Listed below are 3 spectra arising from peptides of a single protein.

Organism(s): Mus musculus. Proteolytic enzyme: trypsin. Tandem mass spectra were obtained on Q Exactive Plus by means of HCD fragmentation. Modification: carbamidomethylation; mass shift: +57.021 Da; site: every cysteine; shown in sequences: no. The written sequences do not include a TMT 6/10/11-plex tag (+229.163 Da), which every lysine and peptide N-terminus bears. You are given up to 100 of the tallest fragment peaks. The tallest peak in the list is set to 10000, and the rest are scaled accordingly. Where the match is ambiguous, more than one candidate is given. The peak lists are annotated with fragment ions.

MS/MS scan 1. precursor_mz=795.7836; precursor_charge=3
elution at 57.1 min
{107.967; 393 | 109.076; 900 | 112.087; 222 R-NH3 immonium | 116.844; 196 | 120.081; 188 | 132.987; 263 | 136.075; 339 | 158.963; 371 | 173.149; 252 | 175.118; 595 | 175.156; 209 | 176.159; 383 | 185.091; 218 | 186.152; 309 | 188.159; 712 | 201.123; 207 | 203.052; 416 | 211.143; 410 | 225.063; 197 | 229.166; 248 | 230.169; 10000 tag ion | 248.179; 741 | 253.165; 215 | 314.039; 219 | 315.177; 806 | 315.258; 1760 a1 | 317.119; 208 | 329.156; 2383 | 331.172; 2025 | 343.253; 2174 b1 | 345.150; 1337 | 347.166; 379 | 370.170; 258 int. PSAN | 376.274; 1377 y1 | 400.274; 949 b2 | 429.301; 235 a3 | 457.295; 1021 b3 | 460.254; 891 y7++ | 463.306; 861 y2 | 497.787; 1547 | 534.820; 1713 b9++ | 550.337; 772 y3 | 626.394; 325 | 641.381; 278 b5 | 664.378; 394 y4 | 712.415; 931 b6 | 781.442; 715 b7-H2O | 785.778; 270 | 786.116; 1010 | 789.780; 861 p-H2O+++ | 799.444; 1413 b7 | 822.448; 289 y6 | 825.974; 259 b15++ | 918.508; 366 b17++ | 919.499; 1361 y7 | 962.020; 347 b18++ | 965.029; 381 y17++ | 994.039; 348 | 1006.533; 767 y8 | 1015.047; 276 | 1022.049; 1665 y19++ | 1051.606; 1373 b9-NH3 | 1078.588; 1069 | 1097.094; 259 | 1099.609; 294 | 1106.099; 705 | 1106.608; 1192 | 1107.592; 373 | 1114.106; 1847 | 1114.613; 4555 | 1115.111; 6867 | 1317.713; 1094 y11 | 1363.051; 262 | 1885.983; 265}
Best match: LGGPSASLRPLTSPSANSSK 99%

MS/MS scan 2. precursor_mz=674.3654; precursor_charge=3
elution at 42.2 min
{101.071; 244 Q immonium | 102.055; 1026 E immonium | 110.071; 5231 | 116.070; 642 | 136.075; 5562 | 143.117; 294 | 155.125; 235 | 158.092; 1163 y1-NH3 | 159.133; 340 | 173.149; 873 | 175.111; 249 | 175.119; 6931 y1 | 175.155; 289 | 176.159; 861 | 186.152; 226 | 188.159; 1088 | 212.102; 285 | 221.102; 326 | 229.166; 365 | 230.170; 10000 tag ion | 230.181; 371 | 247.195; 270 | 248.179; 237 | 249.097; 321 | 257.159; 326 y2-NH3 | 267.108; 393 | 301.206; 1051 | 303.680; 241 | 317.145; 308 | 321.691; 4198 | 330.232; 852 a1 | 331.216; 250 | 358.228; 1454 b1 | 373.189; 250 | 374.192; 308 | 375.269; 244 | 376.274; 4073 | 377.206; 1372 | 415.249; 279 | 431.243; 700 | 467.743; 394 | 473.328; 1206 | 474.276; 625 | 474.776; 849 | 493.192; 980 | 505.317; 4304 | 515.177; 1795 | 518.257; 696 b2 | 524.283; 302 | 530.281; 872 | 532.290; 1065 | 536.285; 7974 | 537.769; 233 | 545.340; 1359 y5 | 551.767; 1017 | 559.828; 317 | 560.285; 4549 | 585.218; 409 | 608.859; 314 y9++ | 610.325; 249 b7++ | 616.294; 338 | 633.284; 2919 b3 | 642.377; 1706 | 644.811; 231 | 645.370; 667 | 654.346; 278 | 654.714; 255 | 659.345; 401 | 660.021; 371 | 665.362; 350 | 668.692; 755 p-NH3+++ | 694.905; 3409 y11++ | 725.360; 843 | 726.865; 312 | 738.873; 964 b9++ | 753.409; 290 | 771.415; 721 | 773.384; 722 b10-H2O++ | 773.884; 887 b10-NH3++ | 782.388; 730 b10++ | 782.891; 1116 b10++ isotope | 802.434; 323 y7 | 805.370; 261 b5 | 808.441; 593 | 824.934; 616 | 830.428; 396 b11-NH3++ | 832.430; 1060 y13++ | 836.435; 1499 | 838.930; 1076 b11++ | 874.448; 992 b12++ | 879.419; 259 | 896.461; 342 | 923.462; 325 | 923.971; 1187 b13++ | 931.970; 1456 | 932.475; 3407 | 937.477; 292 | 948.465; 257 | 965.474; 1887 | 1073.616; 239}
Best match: QCDTAGKQESIAVR 99%

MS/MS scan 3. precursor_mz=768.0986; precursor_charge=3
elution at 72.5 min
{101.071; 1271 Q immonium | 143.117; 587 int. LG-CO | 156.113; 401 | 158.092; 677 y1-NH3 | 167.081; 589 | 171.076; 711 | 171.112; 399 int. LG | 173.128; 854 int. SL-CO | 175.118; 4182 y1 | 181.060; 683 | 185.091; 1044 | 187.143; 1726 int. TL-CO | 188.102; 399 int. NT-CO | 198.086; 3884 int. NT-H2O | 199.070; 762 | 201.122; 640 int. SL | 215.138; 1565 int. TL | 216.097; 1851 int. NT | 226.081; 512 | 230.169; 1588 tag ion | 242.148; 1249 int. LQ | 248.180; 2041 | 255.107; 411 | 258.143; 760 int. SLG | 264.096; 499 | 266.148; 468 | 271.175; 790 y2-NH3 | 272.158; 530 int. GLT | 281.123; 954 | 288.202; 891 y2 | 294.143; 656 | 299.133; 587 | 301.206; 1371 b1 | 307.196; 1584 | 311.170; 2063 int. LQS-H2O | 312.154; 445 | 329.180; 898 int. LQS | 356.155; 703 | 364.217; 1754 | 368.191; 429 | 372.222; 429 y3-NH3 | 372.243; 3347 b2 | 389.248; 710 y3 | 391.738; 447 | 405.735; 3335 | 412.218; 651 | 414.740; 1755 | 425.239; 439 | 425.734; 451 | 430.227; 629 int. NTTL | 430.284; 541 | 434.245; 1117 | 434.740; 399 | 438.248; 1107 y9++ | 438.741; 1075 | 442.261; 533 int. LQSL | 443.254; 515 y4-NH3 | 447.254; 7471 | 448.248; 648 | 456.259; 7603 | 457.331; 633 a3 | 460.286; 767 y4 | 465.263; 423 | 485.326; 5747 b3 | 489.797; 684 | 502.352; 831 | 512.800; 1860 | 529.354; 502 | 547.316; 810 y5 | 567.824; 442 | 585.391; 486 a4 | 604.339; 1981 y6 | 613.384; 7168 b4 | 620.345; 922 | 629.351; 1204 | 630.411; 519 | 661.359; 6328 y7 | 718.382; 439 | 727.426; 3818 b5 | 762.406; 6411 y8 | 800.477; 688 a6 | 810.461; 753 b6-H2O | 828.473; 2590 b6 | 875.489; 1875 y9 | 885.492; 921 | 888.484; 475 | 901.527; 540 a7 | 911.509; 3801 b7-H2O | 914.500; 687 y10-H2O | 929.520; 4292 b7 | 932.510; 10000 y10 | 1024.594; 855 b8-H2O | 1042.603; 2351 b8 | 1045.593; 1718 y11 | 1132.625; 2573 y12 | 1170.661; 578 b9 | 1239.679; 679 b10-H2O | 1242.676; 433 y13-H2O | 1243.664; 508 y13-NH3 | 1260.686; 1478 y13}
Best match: AALQNTTLQSLGLTGGSATIR 99%

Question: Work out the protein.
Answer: Tether containing UBX domain for GLUT4 (Aspscr1, Q8VBT9).

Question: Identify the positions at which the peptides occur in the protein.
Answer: AALQNTTLQSLGLTGGSATIR (149-169), QCDTAGKQESIAVR (174-187), LGGPSASLRPLTSPSANSSK (267-286).

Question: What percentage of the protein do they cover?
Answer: 55/550 residues (10%).